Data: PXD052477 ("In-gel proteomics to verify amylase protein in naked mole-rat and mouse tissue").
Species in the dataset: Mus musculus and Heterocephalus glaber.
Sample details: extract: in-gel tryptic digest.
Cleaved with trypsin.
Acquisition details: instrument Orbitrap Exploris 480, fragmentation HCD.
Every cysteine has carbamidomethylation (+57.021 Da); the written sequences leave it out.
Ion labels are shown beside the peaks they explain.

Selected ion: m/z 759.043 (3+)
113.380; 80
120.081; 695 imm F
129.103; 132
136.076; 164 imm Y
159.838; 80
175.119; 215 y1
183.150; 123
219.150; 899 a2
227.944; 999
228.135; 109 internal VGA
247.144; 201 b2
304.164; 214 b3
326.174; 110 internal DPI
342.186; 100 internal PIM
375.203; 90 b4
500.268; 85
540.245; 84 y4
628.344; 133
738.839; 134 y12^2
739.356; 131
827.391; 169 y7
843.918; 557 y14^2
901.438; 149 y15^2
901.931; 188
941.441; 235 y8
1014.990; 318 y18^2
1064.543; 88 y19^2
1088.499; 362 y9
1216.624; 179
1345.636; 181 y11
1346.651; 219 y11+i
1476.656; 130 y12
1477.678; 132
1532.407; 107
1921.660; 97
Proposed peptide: FVGAVDPIMEKFNSSISYDR (0.99)
PTMs: none; Chemical formula: C102H155N25O32S; Calculated monoisotopic mass: 2274.0991 Da; Measured neutral mass: 2274.107 Da; Order not shown by the fragments: P7-I8, E10-K11, S14-I16, S17-D19